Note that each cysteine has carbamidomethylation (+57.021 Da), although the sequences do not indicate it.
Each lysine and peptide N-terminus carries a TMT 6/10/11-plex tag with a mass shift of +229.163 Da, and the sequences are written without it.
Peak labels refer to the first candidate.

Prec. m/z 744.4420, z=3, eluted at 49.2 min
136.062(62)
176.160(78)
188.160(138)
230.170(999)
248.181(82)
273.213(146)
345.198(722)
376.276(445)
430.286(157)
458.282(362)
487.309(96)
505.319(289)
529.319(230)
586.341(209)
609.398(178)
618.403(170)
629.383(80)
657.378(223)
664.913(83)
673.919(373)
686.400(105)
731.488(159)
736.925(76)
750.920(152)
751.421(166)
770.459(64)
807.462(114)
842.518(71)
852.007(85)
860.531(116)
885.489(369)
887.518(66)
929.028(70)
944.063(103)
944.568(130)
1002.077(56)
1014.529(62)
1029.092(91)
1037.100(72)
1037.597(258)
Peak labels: 376.276 [y1 +K] | 505.319 [y2 +E] | 618.403 [y3 +I] | 731.488 [y4 +L] | 860.531 [y5 +E] | 609.398 [y6++ +K] | 673.919 [y7++ +E] | 852.007 [y11++] | 887.518 [y12++ +A] | 944.063 [y13++ +L] | 345.198 [b1 +D] | 458.282 [b2 +L] | 529.319 [b3 +A] | 586.341 [b4 +G] | 657.378 [b5 +A] | 770.459 [b6 +L] | 885.489 [b7 +D] | 1014.529 [b8 +E] | 686.400 [b9++ +K] | 750.920 [b10++ +E] | 807.462 [b11++ +L] | 487.309 [y2-H2O] | 842.518 [y5-H2O] | 664.913 [y7-H2O++] | 430.286 [a2] | 629.383 [a5] | 230.170 [tag ion] | 751.421 [b10++ iso1] | 944.568 [y13++ iso1]
Possible peptides: {"DLAGALDEKELIEK": "high"}
PTMs: only the fixed ones
Theoretical neutral mass: 2230.3029 Da
Species: Mus musculus
Residues the ladder does not order: none

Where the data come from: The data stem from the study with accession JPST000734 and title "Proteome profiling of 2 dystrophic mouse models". Sample from Mus musculus. Digestion enzyme: trypsin. Fragment spectra were generated by HCD and measured on Q Exactive.